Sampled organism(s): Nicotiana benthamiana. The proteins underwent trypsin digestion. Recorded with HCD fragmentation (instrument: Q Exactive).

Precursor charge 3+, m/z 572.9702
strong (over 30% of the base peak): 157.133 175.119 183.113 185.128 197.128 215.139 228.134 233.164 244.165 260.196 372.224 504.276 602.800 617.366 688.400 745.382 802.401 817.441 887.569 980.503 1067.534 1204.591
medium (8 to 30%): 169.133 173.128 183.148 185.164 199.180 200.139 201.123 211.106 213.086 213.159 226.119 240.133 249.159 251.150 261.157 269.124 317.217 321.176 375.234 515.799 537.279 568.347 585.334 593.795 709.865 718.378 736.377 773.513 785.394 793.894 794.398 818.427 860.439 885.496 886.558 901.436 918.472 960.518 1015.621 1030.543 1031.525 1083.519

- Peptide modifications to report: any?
  None to report.

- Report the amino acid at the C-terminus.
  R, that is, arginine.

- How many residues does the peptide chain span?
  It has 15 residues.

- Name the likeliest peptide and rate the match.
  INATLHSYEAIESIR
Probability: 99%

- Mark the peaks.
  y1 = 175.119, y3 = 375.234, y4 = 504.276, y5 = 617.366, y6 = 688.400, y7 = 817.441, y8 = 980.503, y9 = 1067.534, y10 = 1204.591, y10 2+ = 602.800, y12 2+ = 709.865, y13 2+ = 745.382, y14 2+ = 802.401, b2 = 228.134, y10-H2O 2+ = 593.795, y13-H2O 2+ = 736.377, y14-NH3 2+ = 793.894, b2-NH3 = 211.106, b10-NH3 = 1083.519, a2 = 200.139, internal-AI-CO = 157.133, internal-SI-CO = 173.128, internal-SI-H2O = 183.113, internal-AI = 185.128, internal-TL-H2O = 197.128, internal-SI = 201.123, internal-TL = 215.139, internal-LH = 251.150, y14-NH3 2+ M+1 = 794.398